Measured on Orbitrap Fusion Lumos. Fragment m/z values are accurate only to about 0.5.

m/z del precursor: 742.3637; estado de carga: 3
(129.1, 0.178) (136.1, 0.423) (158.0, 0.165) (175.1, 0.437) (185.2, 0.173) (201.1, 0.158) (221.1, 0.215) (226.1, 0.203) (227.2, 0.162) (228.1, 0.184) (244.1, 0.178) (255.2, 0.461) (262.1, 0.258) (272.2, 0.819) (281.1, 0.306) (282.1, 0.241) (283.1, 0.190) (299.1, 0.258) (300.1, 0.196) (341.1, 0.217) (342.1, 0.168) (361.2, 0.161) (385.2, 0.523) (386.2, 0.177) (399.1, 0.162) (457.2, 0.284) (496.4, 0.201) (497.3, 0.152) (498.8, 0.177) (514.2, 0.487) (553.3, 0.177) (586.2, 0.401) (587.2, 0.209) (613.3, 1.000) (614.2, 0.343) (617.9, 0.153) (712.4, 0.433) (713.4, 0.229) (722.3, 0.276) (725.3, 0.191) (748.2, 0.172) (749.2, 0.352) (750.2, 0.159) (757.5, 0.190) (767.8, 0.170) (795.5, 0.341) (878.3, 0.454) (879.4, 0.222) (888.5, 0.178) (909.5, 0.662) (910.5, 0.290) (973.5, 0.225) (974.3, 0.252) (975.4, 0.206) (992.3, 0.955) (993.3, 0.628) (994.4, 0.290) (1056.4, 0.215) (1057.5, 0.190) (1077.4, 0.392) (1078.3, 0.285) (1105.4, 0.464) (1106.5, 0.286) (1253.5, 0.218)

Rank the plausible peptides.
ARNDEYENLFNM[Oxidation]VVEIPR, 0.99

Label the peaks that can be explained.
613.3 → y5
992.3 → b8
272.2 → y2
993.3 → b8 M+1
385.2 → y3
514.2 → y4
1105.4 → b9
878.3 → b7
175.1 → y1
712.4 → y6
136.1 → immonium Y
586.2 → b5
1077.4 → y17 2+
749.2 → b6
614.2 → y5 M+1
1106.5 → b9 M+1
457.2 → b4
974.3 → b8-H2O
713.4 → y6 M+1
973.5 → y8
879.4 → b7 M+1
757.5 → b12 2+
228.1 → b2
553.3 → b9 2+
386.2 → y3 M+1
748.2 → b12-H2O 2+
158.0 → y1-NH3
750.2 → b6 M+1